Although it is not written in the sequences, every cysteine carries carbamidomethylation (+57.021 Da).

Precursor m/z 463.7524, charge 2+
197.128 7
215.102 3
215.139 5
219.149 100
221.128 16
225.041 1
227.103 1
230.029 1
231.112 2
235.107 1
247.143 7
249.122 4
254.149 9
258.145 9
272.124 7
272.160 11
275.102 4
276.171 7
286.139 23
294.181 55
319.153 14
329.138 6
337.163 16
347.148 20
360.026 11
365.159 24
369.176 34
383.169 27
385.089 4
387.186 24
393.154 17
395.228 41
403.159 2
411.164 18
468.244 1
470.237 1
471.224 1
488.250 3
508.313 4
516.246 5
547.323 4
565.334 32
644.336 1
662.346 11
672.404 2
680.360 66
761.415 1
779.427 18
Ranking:
- FVDGLTFK 99%
Formula: C45H67N9O12; Calculated mass: 925.4909 Da; Bond coverage: 6 of 7; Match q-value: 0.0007; Protein: Helicase MOV-10 (MOV10, Q9HCE1); Position in protein: 437-444; Stretches of unproven order: F7-K8
Ion assignments: int(LT-H2O) 197.128 | int(VD) 215.102 | int(LT) 215.139 | a2 219.149 | int(TF-CO) 221.128 | int(TF-H2O) 231.112 | b2 247.143 | int(TF) 249.122 | int(GLT-H2O) 254.149 | int(VDG) 272.124 | int(GLT) 272.160 | y2-H2O 276.171 | int(DGL) 286.139 | y2 294.181 | int(DGLT) 387.186 | y3 395.228 | y4 508.313 | y5-H2O 547.323 | y5 565.334 | y6-H2O 662.346 | y6 680.360 | y7-H2O 761.415 | y7 779.427

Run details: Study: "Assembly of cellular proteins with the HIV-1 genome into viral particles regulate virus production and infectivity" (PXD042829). The sample was sourced from Homo sapiens. Sample conditions: strain: SupT1; material: virion RNA interactome capture eluate (oligo(dT) capture of purified viral particles). The digest was prepared with trypsin. Which instrument? Q Exactive. Fragment peaks have been charge-reduced to 1+ wherever their charge could be determined.